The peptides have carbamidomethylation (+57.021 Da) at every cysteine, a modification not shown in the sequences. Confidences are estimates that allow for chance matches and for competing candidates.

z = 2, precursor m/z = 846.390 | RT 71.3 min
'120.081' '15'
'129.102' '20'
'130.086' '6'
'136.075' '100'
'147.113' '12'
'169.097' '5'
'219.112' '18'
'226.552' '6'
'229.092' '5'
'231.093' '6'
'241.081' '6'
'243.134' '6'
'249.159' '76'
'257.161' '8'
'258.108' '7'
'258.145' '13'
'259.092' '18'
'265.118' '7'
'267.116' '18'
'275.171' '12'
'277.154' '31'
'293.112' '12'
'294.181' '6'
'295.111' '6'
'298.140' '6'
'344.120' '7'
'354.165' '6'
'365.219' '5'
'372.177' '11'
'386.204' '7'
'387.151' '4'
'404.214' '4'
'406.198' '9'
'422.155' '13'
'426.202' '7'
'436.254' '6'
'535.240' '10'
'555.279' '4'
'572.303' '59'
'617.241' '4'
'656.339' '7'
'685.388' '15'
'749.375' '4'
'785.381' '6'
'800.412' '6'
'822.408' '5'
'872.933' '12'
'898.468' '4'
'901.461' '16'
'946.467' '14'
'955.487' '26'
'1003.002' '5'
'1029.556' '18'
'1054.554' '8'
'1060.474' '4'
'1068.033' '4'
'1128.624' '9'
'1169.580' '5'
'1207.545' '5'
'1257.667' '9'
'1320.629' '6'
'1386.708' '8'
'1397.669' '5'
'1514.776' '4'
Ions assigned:
- 120.081: immonium F
- 129.102: y1-H2O
- 130.086: y1-NH3
- 136.075: immonium Y
- 147.113: y1
- 267.116: a2
- 277.154: y2-NH3
- 294.181: y2
- 295.111: b2
- 344.120: int. NND
- 365.219: y3
- 436.254: y4
- 656.339: y6
- 785.381: y7
- 898.468: y8
- 955.487: y9
- 1054.554: y10
- 1169.580: y11
- 1397.669: y13
Shortlist:
1) YMNNDVGLEGYAAFK: 0.99
Modified residues: none
Formula: C76H110N18O24S
Bonds covered: 11 of 14
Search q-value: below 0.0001
Protein match: Amino acid/amide ABC transporter substrate-binding protein, HAAT family (Ferpe_0633, H9UB69)
Position in protein: 171-185

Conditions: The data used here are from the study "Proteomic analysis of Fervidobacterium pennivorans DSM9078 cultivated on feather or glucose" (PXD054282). Organism of origin: Fervidobacterium pennivorans DSM 9078. Conditions of this sample: strain: DSM 9078; genome: CP003260. The peptides result from digestion with trypsin. These spectra were measured on Orbitrap Exploris 480.